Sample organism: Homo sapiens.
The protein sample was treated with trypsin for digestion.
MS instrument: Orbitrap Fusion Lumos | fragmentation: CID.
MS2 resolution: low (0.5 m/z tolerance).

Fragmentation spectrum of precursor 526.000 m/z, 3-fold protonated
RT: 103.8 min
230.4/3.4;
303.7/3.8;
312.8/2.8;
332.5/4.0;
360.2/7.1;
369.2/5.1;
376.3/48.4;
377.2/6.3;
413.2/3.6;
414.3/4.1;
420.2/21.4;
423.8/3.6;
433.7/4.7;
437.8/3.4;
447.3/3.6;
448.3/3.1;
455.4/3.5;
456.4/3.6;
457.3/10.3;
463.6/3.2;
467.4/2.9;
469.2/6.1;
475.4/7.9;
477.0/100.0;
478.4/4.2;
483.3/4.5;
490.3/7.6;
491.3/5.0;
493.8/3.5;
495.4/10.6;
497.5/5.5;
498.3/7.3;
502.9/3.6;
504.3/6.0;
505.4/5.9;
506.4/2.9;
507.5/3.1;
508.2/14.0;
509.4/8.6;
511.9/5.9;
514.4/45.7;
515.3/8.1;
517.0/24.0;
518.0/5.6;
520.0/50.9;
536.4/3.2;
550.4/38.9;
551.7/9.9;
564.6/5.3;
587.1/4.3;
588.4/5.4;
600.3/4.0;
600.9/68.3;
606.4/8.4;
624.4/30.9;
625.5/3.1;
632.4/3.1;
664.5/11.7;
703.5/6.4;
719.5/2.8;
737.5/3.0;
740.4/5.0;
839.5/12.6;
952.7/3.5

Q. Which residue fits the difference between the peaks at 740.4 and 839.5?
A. gap=99.1; residue=valine (V); residue mass=99.1

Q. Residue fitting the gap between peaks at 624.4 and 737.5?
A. The gap comes to 113.1. The residue that fits is leucine or isoleucine (L/I), residue mass 113.1.

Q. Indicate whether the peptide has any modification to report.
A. Affirmative: a TMT 6/10/11-plex tag on the N-terminus and a TMT 6/10/11-plex tag on K11.

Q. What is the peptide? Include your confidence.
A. (tmt)-ITGAPAVIFTK(tmt)
Confidence: 0.98
Runners-up: none found

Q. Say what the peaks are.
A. y1 (376.3); y3 (624.4); y4 (737.5); y7++ (502.9); b6 (740.4); b7 (839.5); b7++ (420.2); b8 (952.7); b8++ (477.0); b9++ (550.4); b10++ (600.9); y3-H2O (606.4); y4-H2O (719.5); parent-H2O+++ (520.0); y1 isotope (377.2); y3 isotope (625.5)